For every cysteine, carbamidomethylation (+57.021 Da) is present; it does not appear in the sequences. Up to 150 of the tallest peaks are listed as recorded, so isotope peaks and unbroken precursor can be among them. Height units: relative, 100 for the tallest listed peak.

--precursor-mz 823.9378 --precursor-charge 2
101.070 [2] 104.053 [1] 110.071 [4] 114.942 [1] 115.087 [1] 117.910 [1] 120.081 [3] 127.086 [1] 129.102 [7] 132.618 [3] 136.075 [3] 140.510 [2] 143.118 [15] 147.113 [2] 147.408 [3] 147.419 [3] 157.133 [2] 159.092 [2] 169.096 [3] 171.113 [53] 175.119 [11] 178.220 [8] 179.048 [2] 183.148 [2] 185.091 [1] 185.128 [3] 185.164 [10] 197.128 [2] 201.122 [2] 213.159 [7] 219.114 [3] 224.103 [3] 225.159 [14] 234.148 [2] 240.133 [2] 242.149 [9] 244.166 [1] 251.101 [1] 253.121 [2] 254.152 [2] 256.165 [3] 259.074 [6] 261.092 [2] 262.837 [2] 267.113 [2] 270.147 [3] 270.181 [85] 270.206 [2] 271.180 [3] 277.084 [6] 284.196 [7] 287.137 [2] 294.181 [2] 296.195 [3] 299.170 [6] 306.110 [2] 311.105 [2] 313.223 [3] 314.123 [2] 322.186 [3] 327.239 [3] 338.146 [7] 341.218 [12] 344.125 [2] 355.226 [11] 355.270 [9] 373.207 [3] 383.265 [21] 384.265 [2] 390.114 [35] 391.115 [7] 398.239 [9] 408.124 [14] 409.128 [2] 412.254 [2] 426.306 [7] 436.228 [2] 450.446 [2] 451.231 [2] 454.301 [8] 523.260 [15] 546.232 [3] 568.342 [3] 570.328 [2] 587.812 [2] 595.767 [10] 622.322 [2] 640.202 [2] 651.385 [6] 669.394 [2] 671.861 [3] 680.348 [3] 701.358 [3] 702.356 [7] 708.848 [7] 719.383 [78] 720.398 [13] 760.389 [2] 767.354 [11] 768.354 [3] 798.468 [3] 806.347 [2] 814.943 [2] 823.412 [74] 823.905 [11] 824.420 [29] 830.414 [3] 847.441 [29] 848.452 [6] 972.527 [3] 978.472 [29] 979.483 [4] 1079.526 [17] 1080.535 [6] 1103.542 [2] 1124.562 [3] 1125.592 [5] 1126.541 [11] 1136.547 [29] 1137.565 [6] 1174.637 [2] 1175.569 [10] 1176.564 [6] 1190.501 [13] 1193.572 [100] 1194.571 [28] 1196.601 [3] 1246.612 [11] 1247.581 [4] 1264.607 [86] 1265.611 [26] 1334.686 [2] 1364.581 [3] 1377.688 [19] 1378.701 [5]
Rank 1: AVVIAGGTMQPVSNFR (confidence 0.99)
Elemental formula: C72H119N21O21S
Mass error: +0.0 ppm
Intensity explained: 65%
Cleavages seen: 14 of 15
Residues whose order the peaks leave open: A1-V2
Annotated peaks: imm Q = 101.070; imm M = 104.053; imm F = 120.081; a2+ = 143.118; internal IA-CO = 157.133; b2+ = 171.113; y1+ = 175.119; internal IA = 185.128; internal VI-CO = 185.164; internal PV = 197.128; internal VI = 213.159; internal IAG = 242.149; b3+ = 270.181; b3+ isotope = 271.180; internal VIA = 284.196; internal AGGT = 287.137; internal IAGG = 299.170; y2+ = 322.186; internal VIAG = 341.218; a4+ = 355.270; b4+ = 383.265; b4+ isotope = 384.265; a5+ = 426.306; y3+ = 436.228; b5+ = 454.301; y4+ = 523.260; b7+ = 568.342; y5+ = 622.322; b8-H2O+ = 651.385; b8+ = 669.394; y13-H2O++ = 680.348; y6-NH3+ = 702.356; y6+ = 719.383; y6+ isotope = 720.398; y7-NH3+ = 830.414; y7+ = 847.441; y7+ isotope = 848.452; y8+ = 978.472; y8+ isotope = 979.483; y9+ = 1079.526; y9+ isotope = 1080.535; y10+ = 1136.547; y10+ isotope = 1137.565; y11-H2O+ = 1175.569; y11-H2O+ isotope = 1176.564; y11+ = 1193.572; y11+ isotope = 1194.571; y12-NH3+ = 1247.581; y12+ = 1264.607; y12+ isotope = 1265.611; y13+ = 1377.688; y13+ isotope = 1378.701

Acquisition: Experimental condition: run type: standard; material: synthetic tryptic peptide pool. Spectra were acquired by HCD fragmentation; the instrument was Orbitrap Fusion ETD. No biological sample was used; the peptides were synthesised.